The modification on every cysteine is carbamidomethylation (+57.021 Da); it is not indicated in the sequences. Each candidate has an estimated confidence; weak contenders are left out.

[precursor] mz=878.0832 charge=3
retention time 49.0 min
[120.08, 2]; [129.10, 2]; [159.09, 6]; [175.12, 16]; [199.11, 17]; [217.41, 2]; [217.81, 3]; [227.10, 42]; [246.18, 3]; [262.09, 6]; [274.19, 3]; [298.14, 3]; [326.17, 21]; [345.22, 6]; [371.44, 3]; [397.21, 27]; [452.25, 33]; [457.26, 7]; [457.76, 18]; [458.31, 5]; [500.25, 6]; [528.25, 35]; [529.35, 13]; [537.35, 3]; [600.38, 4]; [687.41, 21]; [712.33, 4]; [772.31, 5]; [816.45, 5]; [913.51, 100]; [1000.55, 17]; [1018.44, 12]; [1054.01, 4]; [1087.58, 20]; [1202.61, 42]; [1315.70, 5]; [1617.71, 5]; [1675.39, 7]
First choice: PEVAMPSWANM[Oxidation]SLDSSPESAALAVR
Estimated confidence: confident
Monoisotopic mass: 2631.2309 Da | Error: -1.2 ppm | Observed mass: 2631.228 Da | Order not shown by the fragments: P1-E2, P6-S7, W8-S12
Peak annotations: immonium W = 159.09 | y(1) = 175.12 | a(2) = 199.11 | b(2) = 227.10 | int(NM[Oxidation]) = 262.09 | y(2) = 274.19 | b(3) = 326.17 | y(3) = 345.22 | b(4) = 397.21 | y(9)++ = 457.26 | y(4) = 458.31 | a(5) = 500.25 | b(5) = 528.25 | y(5) = 529.35 | y(6) = 600.38 | y(7) = 687.41 | b(7) = 712.33 | y(8) = 816.45 | y(9) = 913.51 | y(10) = 1000.55 | y(11) = 1087.58 | y(12) = 1202.61 | y(13) = 1315.70

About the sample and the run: The sample was prepared from Homo sapiens. The data were collected using HCD fragmentation.